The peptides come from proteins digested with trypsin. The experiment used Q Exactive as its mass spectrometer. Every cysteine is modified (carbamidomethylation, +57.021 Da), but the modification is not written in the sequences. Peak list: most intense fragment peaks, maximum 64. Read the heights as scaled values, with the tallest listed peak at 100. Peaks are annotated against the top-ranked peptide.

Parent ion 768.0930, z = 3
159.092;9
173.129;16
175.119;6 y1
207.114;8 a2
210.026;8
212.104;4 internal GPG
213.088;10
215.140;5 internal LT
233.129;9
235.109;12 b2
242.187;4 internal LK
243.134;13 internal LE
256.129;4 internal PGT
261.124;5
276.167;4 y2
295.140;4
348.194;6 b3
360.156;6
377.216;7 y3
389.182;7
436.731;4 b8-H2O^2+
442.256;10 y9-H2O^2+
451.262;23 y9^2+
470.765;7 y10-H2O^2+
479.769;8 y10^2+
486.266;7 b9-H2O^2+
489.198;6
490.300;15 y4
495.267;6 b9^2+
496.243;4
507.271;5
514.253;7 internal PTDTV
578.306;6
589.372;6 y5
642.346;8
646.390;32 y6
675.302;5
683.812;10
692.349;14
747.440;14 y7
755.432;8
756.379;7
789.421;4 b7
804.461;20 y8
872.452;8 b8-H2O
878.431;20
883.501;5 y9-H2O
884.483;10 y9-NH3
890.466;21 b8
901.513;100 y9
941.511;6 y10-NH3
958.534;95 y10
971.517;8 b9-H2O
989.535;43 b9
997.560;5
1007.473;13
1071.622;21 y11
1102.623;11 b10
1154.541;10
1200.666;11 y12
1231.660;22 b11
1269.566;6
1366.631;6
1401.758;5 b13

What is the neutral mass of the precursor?
Applying (m/z − 1.00728) × 3 yields 2301.257 Da.

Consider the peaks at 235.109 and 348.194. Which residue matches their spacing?
A residue mass of 113.084, that of leucine or isoleucine (L/I), matches the observed gap of 113.085.

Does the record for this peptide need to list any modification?
No reportable modification.

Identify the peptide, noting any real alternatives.
AYLKPTDTVLEIGPGTGVLTTR, high